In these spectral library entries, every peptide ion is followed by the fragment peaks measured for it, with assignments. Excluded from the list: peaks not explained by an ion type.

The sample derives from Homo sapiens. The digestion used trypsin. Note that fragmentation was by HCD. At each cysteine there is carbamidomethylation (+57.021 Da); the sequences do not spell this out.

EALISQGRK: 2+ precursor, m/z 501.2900
101.071[4] immonium Q
129.102[7] y1-H2O
147.112[5] y1
173.092[17] a2
173.128[17] int IS-CO
183.076[10] b2-H2O
185.127[6] int AL
201.086[39] b2
201.122[5] int IS
288.166[6] y5(2+)
296.160[7] b3-H2O
314.170[17] b3
344.707[7] y6(2+)
360.234[8] y3
401.249[8] y7(2+)
429.219[4] int SQGR
488.292[12] y4
492.284[6] prec-H2O(2+)
558.297[9] y5-NH3
575.324[100] y5
671.385[4] y6-NH3
688.408[50] y6
801.490[20] y7
ID confidence: 0.99